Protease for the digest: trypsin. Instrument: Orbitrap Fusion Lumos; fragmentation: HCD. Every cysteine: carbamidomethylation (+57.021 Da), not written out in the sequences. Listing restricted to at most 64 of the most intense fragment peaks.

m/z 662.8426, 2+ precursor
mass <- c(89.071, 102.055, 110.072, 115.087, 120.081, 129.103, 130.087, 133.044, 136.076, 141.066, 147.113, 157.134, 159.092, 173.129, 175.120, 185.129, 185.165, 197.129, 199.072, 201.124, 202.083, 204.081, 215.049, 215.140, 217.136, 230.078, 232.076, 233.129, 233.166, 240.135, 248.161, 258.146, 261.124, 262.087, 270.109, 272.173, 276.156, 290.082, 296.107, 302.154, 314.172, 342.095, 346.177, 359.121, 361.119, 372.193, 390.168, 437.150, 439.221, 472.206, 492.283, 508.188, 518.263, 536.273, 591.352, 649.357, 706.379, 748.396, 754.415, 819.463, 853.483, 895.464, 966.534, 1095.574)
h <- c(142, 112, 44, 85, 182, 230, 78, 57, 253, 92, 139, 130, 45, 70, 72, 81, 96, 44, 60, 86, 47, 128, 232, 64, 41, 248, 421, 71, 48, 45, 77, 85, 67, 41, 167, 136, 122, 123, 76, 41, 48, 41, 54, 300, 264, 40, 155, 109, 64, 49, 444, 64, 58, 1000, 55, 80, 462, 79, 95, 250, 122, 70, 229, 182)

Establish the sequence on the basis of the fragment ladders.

Precursor m/z 662.8426 at 2+ works out to 1323.671 Da neutral mass.

With water plus a proton (19.018) as the starting point, the y ladder from the C-terminus reads:
y1 147.113: +128.095 = K
y2 248.161: +101.048 = T
y4 492.283: +244.122 = possibly F + P, or L/I + M
y5 591.352: +99.069 = V
y6 754.415: +163.063 = Y
y7 853.483: +99.068 = V
Mass difference, last y ion to MH+: 471.19 = a gap (residues unknown)

b-ion ladder, read starting at the N-terminus, from a single proton (1.007):
b2 230.078: +229.071 = possibly D + N
b3 359.121: +129.043 = E
b4 472.206: +113.085 = L/I

Combined: <gap 229.071>ELVYV<gap 244.122>TK. These steps give only the mass of each gap. L = Leu or Ile.

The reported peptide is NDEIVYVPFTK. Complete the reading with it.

229.071 = ND (calculated 229.070)
244.122 = PF (calculated 244.121)
Total: 1323.671 Da calculated, 1323.671 Da from the precursor.

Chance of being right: 99%
Ions assigned:
147.11: y1 +K
248.16: y2 +T
492.28: y4 +PF
591.35: y5 +V
754.42: y6 +Y
853.48: y7 +V
230.08: b2 +ND
359.12: b3 +E
472.21: b4 +I
129.10: y1-H2O
130.09: y1-NH3
342.10: b3-NH3
202.08: a2
346.18: int PFT
102.06: E immonium
120.08: F immonium
136.08: Y immonium
Probably mixed in: ACEFLGLPYEK, 2+, precursor 663.82. Ions: b2 232.08, y2 276.16, b3 361.12, y3 439.22, b4 508.19, y4 536.27, y5 649.36, y6 706.38, y7 819.46, y8 966.53, y9 1095.57